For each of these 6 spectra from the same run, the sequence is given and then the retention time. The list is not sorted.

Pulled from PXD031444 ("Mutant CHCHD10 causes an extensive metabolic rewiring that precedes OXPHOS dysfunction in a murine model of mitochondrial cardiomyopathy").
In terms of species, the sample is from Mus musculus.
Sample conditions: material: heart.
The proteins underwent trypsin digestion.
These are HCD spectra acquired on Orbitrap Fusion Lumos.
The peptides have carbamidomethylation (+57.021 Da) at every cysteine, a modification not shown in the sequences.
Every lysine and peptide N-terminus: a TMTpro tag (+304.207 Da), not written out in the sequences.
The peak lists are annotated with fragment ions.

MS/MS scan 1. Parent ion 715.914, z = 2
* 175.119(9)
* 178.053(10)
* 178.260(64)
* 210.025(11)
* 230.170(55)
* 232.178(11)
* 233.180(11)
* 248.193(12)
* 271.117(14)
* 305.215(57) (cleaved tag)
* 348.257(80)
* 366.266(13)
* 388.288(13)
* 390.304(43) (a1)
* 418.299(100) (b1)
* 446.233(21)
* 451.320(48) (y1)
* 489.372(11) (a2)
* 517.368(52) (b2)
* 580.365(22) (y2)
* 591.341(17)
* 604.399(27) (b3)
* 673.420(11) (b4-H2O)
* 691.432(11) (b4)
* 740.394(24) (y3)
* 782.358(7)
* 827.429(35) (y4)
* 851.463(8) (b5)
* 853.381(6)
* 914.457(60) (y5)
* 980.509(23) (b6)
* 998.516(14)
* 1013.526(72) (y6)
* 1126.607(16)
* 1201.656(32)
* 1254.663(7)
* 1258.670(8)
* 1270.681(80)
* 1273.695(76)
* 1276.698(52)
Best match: IVSSCEK [99%]
RT (min): 32.4

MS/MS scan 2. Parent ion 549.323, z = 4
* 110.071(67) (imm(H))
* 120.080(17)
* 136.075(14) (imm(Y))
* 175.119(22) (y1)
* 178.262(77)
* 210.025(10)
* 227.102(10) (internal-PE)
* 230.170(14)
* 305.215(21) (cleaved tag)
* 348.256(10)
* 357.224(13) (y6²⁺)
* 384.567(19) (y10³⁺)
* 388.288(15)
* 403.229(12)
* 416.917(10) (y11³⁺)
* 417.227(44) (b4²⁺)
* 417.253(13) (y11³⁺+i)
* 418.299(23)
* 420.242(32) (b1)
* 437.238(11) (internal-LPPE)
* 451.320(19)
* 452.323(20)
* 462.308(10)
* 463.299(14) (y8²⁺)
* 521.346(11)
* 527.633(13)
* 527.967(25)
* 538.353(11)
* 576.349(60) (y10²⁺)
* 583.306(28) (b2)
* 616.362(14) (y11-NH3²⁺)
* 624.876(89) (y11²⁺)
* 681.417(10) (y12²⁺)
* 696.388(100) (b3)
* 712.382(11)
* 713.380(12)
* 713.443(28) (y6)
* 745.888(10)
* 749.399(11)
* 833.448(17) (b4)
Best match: DYLHLPPEIVPATLRR [99%]
RT (min): 72.5

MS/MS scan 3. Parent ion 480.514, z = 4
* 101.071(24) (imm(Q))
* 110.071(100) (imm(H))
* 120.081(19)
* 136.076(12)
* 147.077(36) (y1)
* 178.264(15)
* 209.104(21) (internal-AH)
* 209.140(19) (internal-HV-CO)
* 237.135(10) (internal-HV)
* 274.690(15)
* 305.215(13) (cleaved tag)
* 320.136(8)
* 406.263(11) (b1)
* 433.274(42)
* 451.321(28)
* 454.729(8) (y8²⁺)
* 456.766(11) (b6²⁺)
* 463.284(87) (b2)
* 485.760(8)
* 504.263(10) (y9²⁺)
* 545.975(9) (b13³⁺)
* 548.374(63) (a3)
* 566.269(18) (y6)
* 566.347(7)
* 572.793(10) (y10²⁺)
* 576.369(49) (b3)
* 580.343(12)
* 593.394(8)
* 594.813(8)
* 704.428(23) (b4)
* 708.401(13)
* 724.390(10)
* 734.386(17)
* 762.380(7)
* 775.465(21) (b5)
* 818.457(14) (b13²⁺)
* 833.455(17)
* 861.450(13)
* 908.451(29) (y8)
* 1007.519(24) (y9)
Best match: TGLQAHVWRPGAGHQ [99%]
RT (min): 28.9

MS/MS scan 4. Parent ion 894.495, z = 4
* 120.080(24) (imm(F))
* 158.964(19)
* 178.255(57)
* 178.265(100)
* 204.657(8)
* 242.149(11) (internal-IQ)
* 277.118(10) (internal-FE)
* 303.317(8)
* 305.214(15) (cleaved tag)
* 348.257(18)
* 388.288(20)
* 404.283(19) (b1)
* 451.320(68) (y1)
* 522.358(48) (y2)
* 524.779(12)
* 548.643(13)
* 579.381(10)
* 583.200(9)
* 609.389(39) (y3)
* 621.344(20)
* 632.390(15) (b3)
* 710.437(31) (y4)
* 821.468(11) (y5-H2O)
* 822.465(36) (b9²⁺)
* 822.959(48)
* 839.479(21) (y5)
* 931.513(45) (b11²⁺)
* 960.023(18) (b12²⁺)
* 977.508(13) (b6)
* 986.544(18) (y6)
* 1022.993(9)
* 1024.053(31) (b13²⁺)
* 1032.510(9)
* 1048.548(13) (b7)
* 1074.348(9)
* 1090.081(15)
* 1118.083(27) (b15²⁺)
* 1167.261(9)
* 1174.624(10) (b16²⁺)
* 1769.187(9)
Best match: VVETEDAYKFAGQMGIQLFETSAK [90%]
RT (min): 106.4

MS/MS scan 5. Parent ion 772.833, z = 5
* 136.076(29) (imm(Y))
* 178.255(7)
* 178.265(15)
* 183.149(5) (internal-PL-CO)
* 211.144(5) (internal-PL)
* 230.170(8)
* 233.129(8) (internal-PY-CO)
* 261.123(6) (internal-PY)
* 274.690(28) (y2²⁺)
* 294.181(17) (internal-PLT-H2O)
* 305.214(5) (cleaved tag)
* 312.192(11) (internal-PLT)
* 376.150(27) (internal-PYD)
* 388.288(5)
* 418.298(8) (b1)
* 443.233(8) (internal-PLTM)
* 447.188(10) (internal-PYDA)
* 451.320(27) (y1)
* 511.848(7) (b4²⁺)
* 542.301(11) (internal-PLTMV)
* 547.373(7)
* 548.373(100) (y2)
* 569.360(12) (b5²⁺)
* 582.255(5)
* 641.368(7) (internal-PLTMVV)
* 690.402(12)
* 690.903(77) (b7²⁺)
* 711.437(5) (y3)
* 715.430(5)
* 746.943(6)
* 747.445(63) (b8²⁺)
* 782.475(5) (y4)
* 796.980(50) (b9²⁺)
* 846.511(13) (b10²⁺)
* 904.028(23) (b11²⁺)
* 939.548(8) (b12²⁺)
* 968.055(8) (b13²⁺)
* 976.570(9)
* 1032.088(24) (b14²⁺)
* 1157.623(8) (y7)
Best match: IKTADQDLVVDAGQPLTMVVPYDAYPK [99%]
RT (min): 94.6

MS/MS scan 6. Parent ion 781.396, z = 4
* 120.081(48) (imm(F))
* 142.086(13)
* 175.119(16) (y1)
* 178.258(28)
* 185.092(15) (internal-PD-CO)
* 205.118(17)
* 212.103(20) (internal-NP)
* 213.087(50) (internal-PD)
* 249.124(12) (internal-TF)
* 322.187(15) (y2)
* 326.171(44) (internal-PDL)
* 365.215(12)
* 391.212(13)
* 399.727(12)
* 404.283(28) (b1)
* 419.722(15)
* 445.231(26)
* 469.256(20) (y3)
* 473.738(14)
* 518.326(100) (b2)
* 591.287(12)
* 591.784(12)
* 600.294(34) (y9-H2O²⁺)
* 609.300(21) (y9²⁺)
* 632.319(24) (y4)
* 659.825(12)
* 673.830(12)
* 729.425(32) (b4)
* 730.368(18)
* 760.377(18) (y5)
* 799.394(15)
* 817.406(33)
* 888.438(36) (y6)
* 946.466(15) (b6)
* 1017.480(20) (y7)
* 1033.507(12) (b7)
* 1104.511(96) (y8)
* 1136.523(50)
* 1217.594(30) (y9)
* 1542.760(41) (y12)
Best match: VNPNCGSTTFVVPDLISEQQYFFR [99%]
RT (min): 109.8